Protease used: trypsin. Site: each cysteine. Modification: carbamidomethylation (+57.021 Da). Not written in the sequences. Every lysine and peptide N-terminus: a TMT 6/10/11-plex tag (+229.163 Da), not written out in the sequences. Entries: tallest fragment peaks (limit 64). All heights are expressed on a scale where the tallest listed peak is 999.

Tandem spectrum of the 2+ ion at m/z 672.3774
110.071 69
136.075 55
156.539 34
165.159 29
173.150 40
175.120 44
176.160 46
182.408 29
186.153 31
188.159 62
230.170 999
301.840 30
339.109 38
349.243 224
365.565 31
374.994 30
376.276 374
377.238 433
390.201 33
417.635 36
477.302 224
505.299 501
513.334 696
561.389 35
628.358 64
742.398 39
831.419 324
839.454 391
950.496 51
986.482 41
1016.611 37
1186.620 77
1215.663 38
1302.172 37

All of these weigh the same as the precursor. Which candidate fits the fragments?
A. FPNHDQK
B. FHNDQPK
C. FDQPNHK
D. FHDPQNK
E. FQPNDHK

Candidate E. Matched b and y fragment ions: 2 for A, 2 for B, 4 for C, 2 for D and 8 for E.

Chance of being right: 99%
Peak identities:
immonium H 110.071
whole tag 230.170
a1 349.243
y1 376.276
b1 377.238
a2 477.302
b2 505.299
y2 513.334
y3 628.358
y4 742.398
b5 831.419
y5 839.454
y6-NH3 950.496